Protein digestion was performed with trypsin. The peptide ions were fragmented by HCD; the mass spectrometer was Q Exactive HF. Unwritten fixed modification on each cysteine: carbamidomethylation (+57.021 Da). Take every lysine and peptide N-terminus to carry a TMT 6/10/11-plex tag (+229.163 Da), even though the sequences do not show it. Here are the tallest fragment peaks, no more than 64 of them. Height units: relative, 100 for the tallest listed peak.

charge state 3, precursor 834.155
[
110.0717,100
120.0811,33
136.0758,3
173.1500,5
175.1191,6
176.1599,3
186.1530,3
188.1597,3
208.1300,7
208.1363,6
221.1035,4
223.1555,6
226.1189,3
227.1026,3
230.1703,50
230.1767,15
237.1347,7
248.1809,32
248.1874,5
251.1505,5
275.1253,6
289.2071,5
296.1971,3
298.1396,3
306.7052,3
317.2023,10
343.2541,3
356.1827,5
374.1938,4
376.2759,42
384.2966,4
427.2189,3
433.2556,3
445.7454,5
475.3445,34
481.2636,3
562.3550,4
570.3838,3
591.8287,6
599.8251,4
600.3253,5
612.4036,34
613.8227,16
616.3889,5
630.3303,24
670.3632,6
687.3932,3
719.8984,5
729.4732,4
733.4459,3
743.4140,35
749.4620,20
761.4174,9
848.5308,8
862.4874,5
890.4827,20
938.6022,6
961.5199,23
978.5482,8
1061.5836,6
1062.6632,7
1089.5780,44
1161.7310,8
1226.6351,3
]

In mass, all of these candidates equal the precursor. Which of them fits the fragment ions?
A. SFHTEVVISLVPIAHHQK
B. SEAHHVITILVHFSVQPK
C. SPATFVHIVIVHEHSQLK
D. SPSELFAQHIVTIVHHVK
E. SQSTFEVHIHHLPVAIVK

SPSELFAQHIVTIVHHVK, listed as D. Matching b and y ions: 2 for A, 5 for B, 2 for C, 18 for D and 3 for E.

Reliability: confident
Interpreted peaks: 376.2759 [y1]; 475.3445 [y2]; 612.4036 [y3]; 306.7052 [y3++]; 749.4620 [y4]; 848.5308 [y5]; 1062.6632 [y7]; 1161.7310 [y8]; 317.2023 [b1]; 630.3303 [b4]; 743.4140 [b5]; 890.4827 [b6]; 961.5199 [b7]; 1089.5780 [b8]; 1226.6351 [b9]; 613.8227 [b9++]; 670.3632 [b10++]; 719.8984 [b11++]; 761.4174 [b12-H2O++]; 289.2071 [a1]; 862.4874 [a6]; 1061.5836 [a8]; 223.1555 [internal HI-CO]; 237.1347 [internal VH]; 251.1505 [internal HI]; 275.1253 [internal HH]; 374.1938 [internal VHH]; 427.2189 [internal PSEL]; 110.0717 [immonium H]; 120.0811 [immonium F]; 230.1703 [cleaved tag]